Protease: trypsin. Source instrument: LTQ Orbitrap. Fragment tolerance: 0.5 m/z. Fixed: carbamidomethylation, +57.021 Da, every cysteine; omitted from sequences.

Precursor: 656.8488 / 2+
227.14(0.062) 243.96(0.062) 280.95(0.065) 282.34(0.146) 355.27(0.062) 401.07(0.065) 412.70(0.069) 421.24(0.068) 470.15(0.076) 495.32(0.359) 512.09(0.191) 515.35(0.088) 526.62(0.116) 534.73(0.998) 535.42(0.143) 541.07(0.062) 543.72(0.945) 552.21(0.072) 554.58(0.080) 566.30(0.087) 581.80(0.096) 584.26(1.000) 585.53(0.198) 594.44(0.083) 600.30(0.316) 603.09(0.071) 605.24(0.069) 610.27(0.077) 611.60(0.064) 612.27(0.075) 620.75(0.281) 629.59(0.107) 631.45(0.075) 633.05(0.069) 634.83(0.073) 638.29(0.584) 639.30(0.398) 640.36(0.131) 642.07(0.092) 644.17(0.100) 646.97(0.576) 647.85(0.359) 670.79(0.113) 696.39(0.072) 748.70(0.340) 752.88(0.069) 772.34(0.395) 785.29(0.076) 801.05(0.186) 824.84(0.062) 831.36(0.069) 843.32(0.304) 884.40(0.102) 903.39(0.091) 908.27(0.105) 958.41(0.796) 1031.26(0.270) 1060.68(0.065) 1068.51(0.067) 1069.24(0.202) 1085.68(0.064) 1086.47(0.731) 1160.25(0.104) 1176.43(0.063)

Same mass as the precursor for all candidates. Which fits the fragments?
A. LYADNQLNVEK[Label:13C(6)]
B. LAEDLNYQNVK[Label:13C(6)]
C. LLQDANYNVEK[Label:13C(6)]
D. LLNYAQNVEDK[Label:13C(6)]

Answer: C

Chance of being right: 99%
Interpreted peaks: 543.72 (y9^2), 958.41 (y8), 1086.47 (y9), 638.29 (b6-NH3), 772.34 (y6), 495.32 (y4), 600.30 (y10^2), 843.32 (y7), 1031.26 (b9), 282.34 (y2), 470.15 (b4), 1068.51 (y9-H2O), 541.07 (b5), 227.14 (b2), 355.27 (b3)